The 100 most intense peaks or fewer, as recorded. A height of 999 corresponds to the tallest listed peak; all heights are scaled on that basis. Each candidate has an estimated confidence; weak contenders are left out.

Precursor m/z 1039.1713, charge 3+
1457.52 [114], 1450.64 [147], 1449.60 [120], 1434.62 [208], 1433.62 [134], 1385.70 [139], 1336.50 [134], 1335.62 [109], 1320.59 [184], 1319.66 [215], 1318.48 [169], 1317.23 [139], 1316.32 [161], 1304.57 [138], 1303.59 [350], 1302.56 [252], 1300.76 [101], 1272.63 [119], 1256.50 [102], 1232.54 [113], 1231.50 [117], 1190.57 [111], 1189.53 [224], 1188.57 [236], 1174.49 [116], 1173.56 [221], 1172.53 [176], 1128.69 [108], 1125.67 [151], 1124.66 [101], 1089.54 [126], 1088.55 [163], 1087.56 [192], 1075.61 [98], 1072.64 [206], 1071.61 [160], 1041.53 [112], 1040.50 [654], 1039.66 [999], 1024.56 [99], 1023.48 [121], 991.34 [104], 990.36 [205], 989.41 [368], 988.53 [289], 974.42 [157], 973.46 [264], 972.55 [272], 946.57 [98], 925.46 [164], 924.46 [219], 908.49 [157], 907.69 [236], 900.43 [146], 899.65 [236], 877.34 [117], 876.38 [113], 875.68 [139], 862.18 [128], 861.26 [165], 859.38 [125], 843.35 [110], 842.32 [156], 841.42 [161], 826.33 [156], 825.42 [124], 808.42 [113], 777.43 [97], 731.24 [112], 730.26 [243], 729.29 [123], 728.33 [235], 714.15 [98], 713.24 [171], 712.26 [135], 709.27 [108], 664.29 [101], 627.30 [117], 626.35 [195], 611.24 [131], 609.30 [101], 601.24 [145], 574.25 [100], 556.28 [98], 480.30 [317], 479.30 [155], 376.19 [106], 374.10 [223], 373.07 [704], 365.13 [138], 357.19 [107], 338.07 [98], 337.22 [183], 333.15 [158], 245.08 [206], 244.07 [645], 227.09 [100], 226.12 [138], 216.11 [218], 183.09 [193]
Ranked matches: {"NEEIDEMIKEAPGPINFTVFLTM[+15.9949]FGEK": 0.99}
PTMs: oxidation on M23
Monoisotopic mass: 3114.4930 Da
Error: -0.3 ppm
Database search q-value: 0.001
Taxon: Homo sapiens
Measured neutral mass: 3114.492 Da
Residues whose order the peaks leave open: N1-E2, I4-D5, K9-E10, G13-P14, G25-K27
Peak labels: [(216.11, "a2"), (244.07, "b2"), (333.15, "y3"), (373.07, "b3"), (374.10, "b3 13C"), (480.30, "y4"), (601.24, "b5"), (627.30, "y5"), (712.26, "b6-H2O"), (713.24, "b6-NH3"), (714.15, "b6-NH3 13C"), (728.33, "y6"), (729.29, "y6 13C"), (730.26, "b6"), (731.24, "b6 13C"), (777.43, "b14^2"), (841.42, "y7"), (859.38, "y15^2"), (861.26, "b7"), (907.69, "y16^2"), (988.53, "y8"), (1071.61, "y19^2"), (1087.56, "y9"), (1088.55, "y9 13C"), (1188.57, "y10"), (1189.53, "y10 13C"), (1231.50, "b10"), (1232.54, "b10 13C"), (1302.56, "b11"), (1335.62, "y11"), (1449.60, "y12")]

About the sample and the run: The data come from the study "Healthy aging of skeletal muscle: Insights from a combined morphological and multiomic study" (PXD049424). The sample was prepared from Homo sapiens. The sample: material: skeletal muscle biopsy; clinical group: healthy (no neuromuscular disorder); extract: whole tissue protein lysate, tryptic digest. The proteins had been digested by trypsin. Recorded with HCD fragmentation (instrument: Orbitrap Fusion Lumos). MS2 resolution: low (0.5 m/z tolerance).